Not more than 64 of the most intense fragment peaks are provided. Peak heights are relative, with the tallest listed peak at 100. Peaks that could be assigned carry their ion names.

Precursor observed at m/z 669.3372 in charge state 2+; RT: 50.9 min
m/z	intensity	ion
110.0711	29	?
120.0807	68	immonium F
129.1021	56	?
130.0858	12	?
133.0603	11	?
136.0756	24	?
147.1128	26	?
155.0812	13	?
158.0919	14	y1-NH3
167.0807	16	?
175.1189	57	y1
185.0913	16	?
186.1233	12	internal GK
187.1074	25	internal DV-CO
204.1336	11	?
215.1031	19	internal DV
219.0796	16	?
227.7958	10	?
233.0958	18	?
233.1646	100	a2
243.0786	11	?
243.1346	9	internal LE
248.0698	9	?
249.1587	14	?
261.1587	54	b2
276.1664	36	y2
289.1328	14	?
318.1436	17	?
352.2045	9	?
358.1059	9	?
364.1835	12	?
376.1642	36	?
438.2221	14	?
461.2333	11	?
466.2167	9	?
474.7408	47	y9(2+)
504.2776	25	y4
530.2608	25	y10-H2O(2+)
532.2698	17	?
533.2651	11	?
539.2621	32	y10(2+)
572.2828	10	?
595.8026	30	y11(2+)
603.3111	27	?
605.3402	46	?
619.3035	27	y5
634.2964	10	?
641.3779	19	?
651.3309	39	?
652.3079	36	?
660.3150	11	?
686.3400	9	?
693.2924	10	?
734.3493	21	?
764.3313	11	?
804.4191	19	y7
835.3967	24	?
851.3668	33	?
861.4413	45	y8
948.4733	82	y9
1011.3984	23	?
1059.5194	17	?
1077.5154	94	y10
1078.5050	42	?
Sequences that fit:
1. FLESGGKDVETR - 0.99
Formula: C57H92N16O21; Calculated mass: 1336.6623 Da; Precursor error: -1.8 ppm; Explained intensity: 49%; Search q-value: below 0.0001; Protein match: PTB domain-containing engulfment adapter protein 1 (Gulp1, Q8K2A1); Precursor neutral mass: 1336.660 Da

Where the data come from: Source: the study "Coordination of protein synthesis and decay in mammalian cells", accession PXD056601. Sample origin: Mus musculus. The peptides come from proteins digested with trypsin. Recorded with HCD fragmentation (instrument: Orbitrap Exploris 480).